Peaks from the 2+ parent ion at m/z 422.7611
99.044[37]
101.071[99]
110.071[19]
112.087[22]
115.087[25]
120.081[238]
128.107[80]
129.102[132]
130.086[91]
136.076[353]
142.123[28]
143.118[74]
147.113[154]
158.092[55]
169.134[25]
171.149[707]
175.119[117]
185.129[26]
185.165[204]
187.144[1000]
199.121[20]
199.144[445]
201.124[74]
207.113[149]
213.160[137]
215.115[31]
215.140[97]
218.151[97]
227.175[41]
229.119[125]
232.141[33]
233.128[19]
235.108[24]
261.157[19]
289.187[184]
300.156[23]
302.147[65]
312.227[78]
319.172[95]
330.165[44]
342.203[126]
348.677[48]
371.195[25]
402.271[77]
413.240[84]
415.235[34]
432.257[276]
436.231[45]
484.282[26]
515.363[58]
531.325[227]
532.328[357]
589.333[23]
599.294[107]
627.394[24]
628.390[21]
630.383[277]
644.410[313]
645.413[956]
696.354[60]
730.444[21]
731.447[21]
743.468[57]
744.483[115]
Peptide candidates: {"TLDLIAAK": "near certain, 99%"}
Mods: none
Monoisotopic mass: 843.5066 Da
Intensity explained: 29%
Cleavages seen: 7 of 7
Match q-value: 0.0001
Source protein: PCI domain-containing protein (101746211, A0A8R2AR52)
Stretches of unproven order: none
Ions assigned:
99.044[37] unassigned
101.071[99] unassigned
110.071[19] unassigned
112.087[22] unassigned
115.087[25] unassigned
120.081[238] unassigned
128.107[80] unassigned
129.102[132] y1-H2O
130.086[91] y1-NH3
136.076[353] unassigned
142.123[28] unassigned
143.118[74] unassigned
147.113[154] y1
158.092[55] unassigned
169.134[25] unassigned
171.149[707] unassigned
175.119[117] unassigned
185.129[26] unassigned
185.165[204] unassigned
187.144[1000] a2
199.121[20] unassigned
199.144[445] unassigned
201.124[74] y2-NH3
207.113[149] unassigned
213.160[137] unassigned
215.115[31] unassigned
215.140[97] b2
218.151[97] y2
227.175[41] unassigned
229.119[125] unassigned
232.141[33] unassigned
233.128[19] unassigned
235.108[24] unassigned
261.157[19] unassigned
289.187[184] y3
300.156[23] unassigned
302.147[65] unassigned
312.227[78] unassigned
319.172[95] unassigned
330.165[44] b3
342.203[126] internal LDL
348.677[48] unassigned
371.195[25] unassigned
402.271[77] y4
413.240[84] internal DLIA
415.235[34] unassigned
432.257[276] unassigned
436.231[45] unassigned
484.282[26] unassigned
515.363[58] unassigned
531.325[227] unassigned
532.328[357] unassigned
589.333[23] unassigned
599.294[107] unassigned
627.394[24] unassigned
628.390[21] unassigned
630.383[277] y6
644.410[313] unassigned
645.413[956] unassigned
696.354[60] unassigned
730.444[21] unassigned
731.447[21] unassigned
743.468[57] y7
744.483[115] unassigned

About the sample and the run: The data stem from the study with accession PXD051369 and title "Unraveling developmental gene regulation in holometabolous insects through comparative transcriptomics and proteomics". Organism of origin: Bombyx mori. Experimental condition: material: whole animal; time: egg, freshly laid (white); stage: egg. Digestion was done with trypsin. The measurements used Orbitrap Exploris 480 as the mass spectrometer and HCD for fragmentation.